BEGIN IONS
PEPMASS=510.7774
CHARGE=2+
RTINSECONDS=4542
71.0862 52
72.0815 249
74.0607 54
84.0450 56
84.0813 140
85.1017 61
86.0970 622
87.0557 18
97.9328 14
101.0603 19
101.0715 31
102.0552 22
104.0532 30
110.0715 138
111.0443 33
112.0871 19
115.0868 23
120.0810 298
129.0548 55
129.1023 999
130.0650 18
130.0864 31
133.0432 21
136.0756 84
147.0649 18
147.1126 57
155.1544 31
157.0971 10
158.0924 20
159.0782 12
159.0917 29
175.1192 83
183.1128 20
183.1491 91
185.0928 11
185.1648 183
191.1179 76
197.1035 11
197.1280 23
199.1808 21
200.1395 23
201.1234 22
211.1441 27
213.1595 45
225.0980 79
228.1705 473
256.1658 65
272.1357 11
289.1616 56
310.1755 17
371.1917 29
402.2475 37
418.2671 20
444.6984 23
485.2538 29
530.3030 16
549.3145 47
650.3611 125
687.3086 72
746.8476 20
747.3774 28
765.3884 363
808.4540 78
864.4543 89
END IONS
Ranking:
* (+57.02)-VVDTFLGGR, probability 85%
Molecular formula: C45H73N13O14
Error: +0.2 ppm
Matched intensity: 66%
Precursor neutral mass: 1019.540 Da
Peak identities:
72.0815 → imm V
74.0607 → imm T
86.0970 → imm L/I
112.0871 → imm R-NH3
120.0810 → imm F
129.1023 → a1
157.0971 → b1
158.0924 → y1-NH3
175.1192 → y1
228.1705 → a2
256.1658 → b2
272.1357 → y3-NH3
289.1616 → y3
371.1917 → b3
402.2475 → y4
549.3145 → y5
650.3611 → y6
747.3774 → y7-H2O
765.3884 → y7
864.4543 → y8

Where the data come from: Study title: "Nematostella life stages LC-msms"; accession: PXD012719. Derived from Nematostella vectensis. The peptides come from proteins digested with trypsin. For these measurements the instrument was Q Exactive and fragmentation was done by HCD.